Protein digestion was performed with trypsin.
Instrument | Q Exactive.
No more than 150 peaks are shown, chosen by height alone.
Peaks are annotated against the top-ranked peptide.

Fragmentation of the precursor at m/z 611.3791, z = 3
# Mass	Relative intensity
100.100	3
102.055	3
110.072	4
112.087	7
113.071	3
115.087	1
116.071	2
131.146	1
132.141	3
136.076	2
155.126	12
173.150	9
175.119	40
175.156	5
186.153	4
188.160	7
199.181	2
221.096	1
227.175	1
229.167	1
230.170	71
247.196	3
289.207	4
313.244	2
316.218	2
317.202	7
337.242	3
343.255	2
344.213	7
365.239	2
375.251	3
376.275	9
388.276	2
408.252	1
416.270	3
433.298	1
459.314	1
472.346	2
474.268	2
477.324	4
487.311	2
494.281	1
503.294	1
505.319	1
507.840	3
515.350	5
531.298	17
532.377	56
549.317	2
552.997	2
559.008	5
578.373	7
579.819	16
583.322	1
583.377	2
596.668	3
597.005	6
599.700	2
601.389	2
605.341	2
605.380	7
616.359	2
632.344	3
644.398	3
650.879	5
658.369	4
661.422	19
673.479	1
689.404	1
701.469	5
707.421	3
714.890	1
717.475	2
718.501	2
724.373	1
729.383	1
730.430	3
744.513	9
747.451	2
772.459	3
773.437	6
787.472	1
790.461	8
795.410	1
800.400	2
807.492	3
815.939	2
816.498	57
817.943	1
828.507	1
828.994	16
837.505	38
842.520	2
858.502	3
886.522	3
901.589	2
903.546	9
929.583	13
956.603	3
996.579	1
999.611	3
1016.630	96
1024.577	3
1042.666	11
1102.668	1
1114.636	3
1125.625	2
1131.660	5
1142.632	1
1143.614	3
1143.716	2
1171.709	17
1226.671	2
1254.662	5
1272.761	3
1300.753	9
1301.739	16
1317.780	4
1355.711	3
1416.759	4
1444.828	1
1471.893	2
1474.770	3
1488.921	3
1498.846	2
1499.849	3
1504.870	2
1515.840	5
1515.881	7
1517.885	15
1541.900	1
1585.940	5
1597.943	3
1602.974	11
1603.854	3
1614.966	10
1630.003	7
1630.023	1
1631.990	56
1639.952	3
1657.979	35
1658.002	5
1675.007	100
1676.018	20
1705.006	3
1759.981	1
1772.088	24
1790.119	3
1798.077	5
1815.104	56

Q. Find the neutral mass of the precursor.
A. 1831.115 Da, i.e. (m/z − 1.00728) × 3.

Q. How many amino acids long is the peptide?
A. The peptide has 9 residues.

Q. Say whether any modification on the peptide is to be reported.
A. Yes, specifically a TMT 6/10/11-plex tag on the N-terminus, a TMT 6/10/11-plex tag on K2 and a TMT 6/10/11-plex tag on K8.

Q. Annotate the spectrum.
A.
ion	m/z
y6	1016.630
cleaved tag	230.170
b3	816.498
y2	532.377
y1	175.119
y3	661.422
b6	1171.709
b4	929.583
b5	1042.666
y5	903.546
b7	1300.753
y4	790.461
b1	344.213
prec-H2O+++	605.380
immonium R-NH3	112.087
y4-NH3	773.437
b7++	650.879
y7	1131.660
b2	701.469
b8	1658.002
y2-NH3	515.350
a7	1272.761
y3-NH3	644.398
y5-NH3	886.522
y4-H2O	772.459
y8	1488.921
y7-NH3	1114.636
y6-NH3	999.611
immonium E	102.055
a6	1143.716
a4	901.589
a1	316.218
y8-NH3	1471.893
a2	673.479
a8	1630.023
reporter	131.146

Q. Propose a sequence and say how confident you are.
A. {"[TMT6plex]-NK[TMT6plex]DILEEK[TMT6plex]R": "very high, 99%"}

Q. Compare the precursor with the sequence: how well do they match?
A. Theoretical m/z = 611.3785, thus error = +1.0 ppm.